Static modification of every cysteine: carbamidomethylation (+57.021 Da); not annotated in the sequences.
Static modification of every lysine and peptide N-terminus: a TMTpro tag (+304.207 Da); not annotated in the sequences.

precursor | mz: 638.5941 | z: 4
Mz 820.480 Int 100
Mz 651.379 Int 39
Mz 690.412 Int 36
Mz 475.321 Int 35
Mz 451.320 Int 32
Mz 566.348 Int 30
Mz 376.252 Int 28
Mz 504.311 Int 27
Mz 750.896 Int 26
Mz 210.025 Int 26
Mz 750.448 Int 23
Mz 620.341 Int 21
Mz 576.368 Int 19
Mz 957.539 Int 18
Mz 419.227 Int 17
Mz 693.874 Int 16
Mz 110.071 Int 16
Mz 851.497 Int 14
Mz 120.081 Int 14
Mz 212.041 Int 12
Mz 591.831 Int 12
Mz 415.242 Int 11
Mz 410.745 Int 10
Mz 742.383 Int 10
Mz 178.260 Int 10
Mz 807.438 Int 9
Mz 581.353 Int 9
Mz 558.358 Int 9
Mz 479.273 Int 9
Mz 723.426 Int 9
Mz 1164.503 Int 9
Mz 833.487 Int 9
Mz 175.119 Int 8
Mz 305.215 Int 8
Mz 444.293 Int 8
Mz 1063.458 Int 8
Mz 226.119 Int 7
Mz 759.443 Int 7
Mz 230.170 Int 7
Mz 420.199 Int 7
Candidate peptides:
#1 AVTNM(ox)TLNFGPQHPAAHGVLR: 99%
Modified residues: oxidation on M5
Formula: C106[13C]7H180N32[15N]2O31S
Calculated monoisotopic mass: 2550.3450 Da
Explained intensity: 61%
Bonds covered: 15 of 20
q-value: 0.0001
From protein: NADH dehydrogenase [ubiquinone] iron-sulfur protein 2, mitochondrial (Ndufs2, Q91WD5)
Residues: 76-96
Assigned peaks:
- immonium H, 110.071
- immonium F, 120.081
- y1, 175.119
- int. PQ, 226.119
- intact tag, 305.215
- b1, 376.252
- y8 2+, 410.745
- int. GPQH, 420.199
- y4, 444.293
- b2, 475.321
- y9 2+, 479.273
- b3-H2O, 558.358
- b3, 576.368
- y5, 581.353
- y11 2+, 591.831
- y12 2+, 620.341
- b4, 690.412
- y13 2+, 693.874
- y7, 723.426
- y14-NH3 2+, 742.383
- y14 2+, 750.896
- y15 2+, 807.438
- y8, 820.480
- y9, 957.539

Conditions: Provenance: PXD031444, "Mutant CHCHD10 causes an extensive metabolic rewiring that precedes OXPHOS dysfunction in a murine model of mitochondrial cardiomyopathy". The sample originates from Mus musculus. Recorded for this sample: material: heart. Proteins were subjected to digestion with trypsin. Measured on Orbitrap Fusion Lumos (HCD).